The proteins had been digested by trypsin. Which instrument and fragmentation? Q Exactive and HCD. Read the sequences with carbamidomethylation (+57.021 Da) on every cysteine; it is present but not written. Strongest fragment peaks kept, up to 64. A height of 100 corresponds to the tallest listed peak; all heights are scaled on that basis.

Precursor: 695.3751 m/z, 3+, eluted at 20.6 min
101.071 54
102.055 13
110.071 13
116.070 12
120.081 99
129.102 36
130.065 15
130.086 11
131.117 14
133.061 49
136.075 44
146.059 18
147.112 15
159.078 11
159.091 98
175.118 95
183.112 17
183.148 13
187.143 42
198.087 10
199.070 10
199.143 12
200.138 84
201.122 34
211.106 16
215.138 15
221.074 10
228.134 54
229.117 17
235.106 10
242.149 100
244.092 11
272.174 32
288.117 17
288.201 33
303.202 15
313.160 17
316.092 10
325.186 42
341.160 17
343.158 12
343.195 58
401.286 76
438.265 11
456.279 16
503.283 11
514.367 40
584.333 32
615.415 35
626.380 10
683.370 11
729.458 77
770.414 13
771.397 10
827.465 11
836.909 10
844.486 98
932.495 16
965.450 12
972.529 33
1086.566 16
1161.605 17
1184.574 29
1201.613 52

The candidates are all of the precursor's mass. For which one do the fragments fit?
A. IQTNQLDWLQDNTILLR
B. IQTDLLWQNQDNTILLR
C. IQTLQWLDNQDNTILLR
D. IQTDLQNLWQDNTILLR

Choose C, IQTLQWLDNQDNTILLR.

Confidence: 0.99
Fragment assignments: 242.149 [b2] | 159.091 [W immonium] | 844.486 [y7] | 175.118 [y1] | 729.458 [y6] | 401.286 [y3] | 343.195 [b3] | 101.071 [Q immonium] | 1201.613 [y10] | 325.186 [b3-H2O] | 187.143 [internal-TL-CO] | 514.367 [y4] | 615.415 [y5] | 201.122 [internal-LD-CO] | 288.201 [y2] | 584.333 [b5] | 1184.574 [y10-NH3] | 229.117 [internal-LD] | 456.279 [b4] | 215.138 [internal-TL] | 770.414 [b6] | 343.158 [internal-LDN] | 244.092 [internal-QD] | 438.265 [b4-H2O] | 827.465 [y7-NH3]